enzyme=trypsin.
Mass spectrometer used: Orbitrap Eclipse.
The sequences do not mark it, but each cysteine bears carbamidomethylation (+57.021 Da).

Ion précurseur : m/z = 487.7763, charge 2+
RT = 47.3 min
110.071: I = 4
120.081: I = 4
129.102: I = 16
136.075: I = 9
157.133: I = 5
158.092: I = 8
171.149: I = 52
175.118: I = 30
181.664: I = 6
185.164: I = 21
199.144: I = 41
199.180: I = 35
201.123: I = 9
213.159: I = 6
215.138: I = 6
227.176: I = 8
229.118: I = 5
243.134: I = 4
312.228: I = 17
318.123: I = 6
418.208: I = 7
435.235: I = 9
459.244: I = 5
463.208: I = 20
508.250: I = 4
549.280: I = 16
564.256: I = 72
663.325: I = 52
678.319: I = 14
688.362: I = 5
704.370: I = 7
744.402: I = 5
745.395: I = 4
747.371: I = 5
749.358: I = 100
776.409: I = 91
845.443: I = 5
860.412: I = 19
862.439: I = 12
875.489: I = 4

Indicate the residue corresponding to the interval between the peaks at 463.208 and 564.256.
The spacing of 101.048 matches threonine (T), whose residue mass is 101.048.

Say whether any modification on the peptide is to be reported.
No reportable modification.

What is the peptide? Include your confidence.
{"VVLVTGACR": "secure, 99%"}

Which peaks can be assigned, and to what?
m/z 175.12: y1
m/z 463.21: y4
m/z 564.26: y5
m/z 663.33: y6
m/z 776.41: y7
m/z 199.14: b2
m/z 312.23: b3
m/z 158.09: y1-NH3
m/z 318.12: y2-NH3
m/z 171.15: a2
m/z 185.16: int VL-CO
m/z 201.12: int VT
m/z 213.16: int VL

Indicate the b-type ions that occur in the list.
b2 and b3.

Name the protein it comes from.
Uncharacterized protein Rv0501 (Rv0501, P9WKT3), residues 25 to 33.

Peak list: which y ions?
y1, y4, y5, y6 and y7.

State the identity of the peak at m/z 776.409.
m/z: 776.409 | Ion: y7 | Description: the last 7 residues (LVTGACR), charge 1+